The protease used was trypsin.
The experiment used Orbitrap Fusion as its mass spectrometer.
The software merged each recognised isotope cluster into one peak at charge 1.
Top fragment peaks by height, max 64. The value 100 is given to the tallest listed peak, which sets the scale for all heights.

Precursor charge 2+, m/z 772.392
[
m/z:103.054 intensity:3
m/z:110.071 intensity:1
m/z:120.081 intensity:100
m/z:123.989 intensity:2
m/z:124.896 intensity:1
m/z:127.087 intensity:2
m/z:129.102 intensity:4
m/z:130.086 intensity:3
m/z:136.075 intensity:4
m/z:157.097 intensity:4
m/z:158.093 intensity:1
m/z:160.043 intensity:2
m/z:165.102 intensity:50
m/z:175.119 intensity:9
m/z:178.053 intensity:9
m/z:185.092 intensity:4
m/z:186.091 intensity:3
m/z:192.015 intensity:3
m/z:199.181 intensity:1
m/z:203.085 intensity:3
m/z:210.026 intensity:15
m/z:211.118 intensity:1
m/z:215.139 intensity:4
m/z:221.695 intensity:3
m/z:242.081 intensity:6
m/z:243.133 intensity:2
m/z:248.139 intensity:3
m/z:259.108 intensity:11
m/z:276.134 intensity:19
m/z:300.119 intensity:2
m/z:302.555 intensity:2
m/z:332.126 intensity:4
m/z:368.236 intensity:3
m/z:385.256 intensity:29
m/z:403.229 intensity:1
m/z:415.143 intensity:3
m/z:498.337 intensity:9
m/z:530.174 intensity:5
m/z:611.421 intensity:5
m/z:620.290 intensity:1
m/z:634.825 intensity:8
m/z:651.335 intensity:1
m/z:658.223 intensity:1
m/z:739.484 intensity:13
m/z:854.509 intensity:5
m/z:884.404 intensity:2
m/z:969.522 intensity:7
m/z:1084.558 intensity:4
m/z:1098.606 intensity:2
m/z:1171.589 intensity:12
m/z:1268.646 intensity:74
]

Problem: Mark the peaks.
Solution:
175.12 y1+
385.26 y3+
498.34 y4+
611.42 y5+
739.48 y6+
854.51 y7+
969.52 y8+
1084.56 y9+
1171.59 y10+
1268.65 y11+
634.83 y11++
276.13 b2+
158.09 y1-NH3+
259.11 b2-NH3+
248.14 a2+
157.10 internal PS-CO
185.09 internal PS
300.12 internal PSD
415.14 internal PSDD
530.17 internal PSDDD
120.08 imm(F)

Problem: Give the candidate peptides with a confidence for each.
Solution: FQPSDDDQLLPIR
P(correct): 99%

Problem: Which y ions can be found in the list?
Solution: y1, y3, y4, y5, y6, y7, y8, y9, y10 and y11.

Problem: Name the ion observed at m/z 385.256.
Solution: m/z 385.256: y3+, the last 3 residues (PIR), charge 1+.

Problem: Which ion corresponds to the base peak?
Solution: The peak at m/z 120.081 is the ion imm(F), which here means the immonium ion of phenylalanine.